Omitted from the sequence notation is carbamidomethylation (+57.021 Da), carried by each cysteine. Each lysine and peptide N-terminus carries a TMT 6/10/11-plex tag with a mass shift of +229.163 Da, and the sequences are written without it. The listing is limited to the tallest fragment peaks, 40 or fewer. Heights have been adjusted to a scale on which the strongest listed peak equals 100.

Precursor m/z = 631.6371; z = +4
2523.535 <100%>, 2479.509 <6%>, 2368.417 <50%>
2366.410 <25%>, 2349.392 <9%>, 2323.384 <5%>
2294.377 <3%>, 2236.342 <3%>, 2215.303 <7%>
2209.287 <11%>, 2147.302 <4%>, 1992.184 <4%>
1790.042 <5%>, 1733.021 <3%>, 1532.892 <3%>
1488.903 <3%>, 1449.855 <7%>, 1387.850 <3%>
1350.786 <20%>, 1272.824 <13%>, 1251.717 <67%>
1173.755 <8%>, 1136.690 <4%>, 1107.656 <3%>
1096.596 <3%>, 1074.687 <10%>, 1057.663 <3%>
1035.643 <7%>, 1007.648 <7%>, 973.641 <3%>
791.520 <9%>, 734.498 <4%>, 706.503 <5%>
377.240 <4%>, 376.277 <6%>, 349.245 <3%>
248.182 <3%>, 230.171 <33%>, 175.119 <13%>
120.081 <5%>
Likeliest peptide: FKGPFTDVVTTNLKLR (99%)
Monoisotopic mass: 2522.5193 Da
Mass error: -0.0 ppm
Share of listed intensity explained: 73%
Backbone bonds with an ion: 11 of 15
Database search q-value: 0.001
Neutral mass: 2522.519 Da
Order not fixed by the main ion series: P4-F5, T11-K14
Peak labels:
2523.535 <100%> [parent], 2479.509 <6%> [?], 2368.417 <50%> [?]
2366.410 <25%> [?], 2349.392 <9%> [?], 2323.384 <5%> [?]
2294.377 <3%> [?], 2236.342 <3%> [b14], 2215.303 <7%> [?]
2209.287 <11%> [?], 2147.302 <4%> [y15], 1992.184 <4%> [?]
1790.042 <5%> [y14], 1733.021 <3%> [y13], 1532.892 <3%> [b10-H2O]
1488.903 <3%> [y11], 1449.855 <7%> [b9], 1387.850 <3%> [y10]
1350.786 <20%> [b8], 1272.824 <13%> [y9], 1251.717 <67%> [b7]
1173.755 <8%> [y8], 1136.690 <4%> [b6], 1107.656 <3%> [?]
1096.596 <3%> [?], 1074.687 <10%> [y7], 1057.663 <3%> [y7-NH3]
1035.643 <7%> [b5], 1007.648 <7%> [a5], 973.641 <3%> [y6]
791.520 <9%> [b3], 734.498 <4%> [b2], 706.503 <5%> [a2]
377.240 <4%> [b1], 376.277 <6%> [?], 349.245 <3%> [a1]
248.182 <3%> [?], 230.171 <33%> [cleaved tag], 175.119 <13%> [y1]
120.081 <5%> [Imm-F]

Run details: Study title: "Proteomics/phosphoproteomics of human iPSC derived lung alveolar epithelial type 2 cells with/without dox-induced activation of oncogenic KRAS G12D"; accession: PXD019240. The sample derives from Homo sapiens. Conditions of this sample: strain: iPSC line with NKX2-1 GFP and SFTPC tdTomato reporters; material: iPSC-derived alveolar epithelial type 2 cells; genotype: doxycycline-inducible KRAS G12D in AAVS1; extract: whole proteome; tmt mix: doxycycline vs vehicle. Enzyme: trypsin. The mass spectrometer was Q Exactive HF-X. Fragment m/z values are singly charged equivalents where a charge could be assigned, and as recorded otherwise.